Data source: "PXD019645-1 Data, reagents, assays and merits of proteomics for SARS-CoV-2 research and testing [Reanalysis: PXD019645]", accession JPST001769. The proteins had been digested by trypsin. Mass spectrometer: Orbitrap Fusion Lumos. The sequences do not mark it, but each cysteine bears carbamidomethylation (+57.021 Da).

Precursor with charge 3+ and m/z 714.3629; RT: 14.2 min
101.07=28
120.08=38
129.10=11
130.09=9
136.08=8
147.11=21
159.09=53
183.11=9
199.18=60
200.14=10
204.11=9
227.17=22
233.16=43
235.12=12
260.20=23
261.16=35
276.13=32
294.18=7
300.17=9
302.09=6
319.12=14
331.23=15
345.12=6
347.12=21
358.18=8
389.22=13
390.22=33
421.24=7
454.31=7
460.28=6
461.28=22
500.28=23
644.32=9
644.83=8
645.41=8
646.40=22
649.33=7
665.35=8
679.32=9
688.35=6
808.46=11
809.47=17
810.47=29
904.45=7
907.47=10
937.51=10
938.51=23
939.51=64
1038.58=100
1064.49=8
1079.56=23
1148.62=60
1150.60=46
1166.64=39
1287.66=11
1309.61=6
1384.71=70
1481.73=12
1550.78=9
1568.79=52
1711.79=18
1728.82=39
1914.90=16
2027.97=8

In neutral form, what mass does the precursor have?
That works out to 2140.067 Da: (m/z − 1.00728) × 3.

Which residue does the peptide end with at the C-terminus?
The residue is lysine (K).

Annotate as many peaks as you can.
120.08 -> F immonium | 129.10 -> y1-H2O | 130.09 -> y1-NH3 | 147.11 -> y1 | 159.09 -> W immonium | 199.18 -> a2 | 227.17 -> b2 | 260.20 -> y2 | 345.12 -> internal-CPS | 665.35 -> y5 | 907.47 -> y7 | 1079.56 -> y9 | 1150.60 -> y10 | 1287.66 -> y11 | 1384.71 -> y12 | 1550.78 -> y14-H2O | 1568.79 -> y14 | 1711.79 -> y15-NH3 | 1728.82 -> y15 | 1914.90 -> y16 | 2027.97 -> y17

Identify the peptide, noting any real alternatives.
ILWCPSPHATAELFEELK - firm

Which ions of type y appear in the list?
y1, y2, y5, y7, y9, y10, y11, y12, y14, y15, y16 and y17.